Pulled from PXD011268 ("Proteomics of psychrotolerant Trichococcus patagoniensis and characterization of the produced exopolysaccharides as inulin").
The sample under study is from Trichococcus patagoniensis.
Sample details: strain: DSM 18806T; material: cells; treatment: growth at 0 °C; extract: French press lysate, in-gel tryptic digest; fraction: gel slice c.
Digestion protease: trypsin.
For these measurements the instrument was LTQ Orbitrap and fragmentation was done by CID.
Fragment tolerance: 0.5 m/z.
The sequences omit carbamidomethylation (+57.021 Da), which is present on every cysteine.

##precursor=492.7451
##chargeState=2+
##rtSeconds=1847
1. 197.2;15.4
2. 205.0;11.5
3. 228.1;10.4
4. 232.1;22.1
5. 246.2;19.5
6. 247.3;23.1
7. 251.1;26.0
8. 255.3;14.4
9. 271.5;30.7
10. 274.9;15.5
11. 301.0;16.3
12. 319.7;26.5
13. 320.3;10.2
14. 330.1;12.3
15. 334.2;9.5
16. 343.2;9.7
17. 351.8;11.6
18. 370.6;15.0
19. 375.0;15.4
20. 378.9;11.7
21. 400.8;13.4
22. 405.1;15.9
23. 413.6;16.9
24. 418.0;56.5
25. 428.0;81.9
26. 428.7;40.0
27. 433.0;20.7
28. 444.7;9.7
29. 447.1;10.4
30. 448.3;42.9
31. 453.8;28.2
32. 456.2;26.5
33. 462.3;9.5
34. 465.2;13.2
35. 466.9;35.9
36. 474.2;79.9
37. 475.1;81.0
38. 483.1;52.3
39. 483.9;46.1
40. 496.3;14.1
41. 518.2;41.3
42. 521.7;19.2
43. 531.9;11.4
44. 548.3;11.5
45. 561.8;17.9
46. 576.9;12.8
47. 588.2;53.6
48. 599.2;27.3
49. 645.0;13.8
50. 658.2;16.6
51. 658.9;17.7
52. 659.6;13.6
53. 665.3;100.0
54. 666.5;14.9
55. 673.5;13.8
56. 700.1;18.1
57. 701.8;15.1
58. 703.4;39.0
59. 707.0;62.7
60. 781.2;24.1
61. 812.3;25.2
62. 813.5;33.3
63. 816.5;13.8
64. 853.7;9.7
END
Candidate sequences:
* DGFFTVNGK [90%]
PTMs: none
Molecular formula: C45H65N11O14
Error: +4.5 ppm
From protein: Glyceraldehyde-3-phosphate dehydrogenase (C8U37_105161, A0A2T5IN64)
Position in protein: 62-70
Stretches of unproven order: D1-G2, T5-N7, G8-K9
Assignments:
y(6): 665.3
precursor-H2O^2+: 483.9
y(5): 518.2
y(7): 812.3
b(7): 781.2
y(3)-NH3: 301.0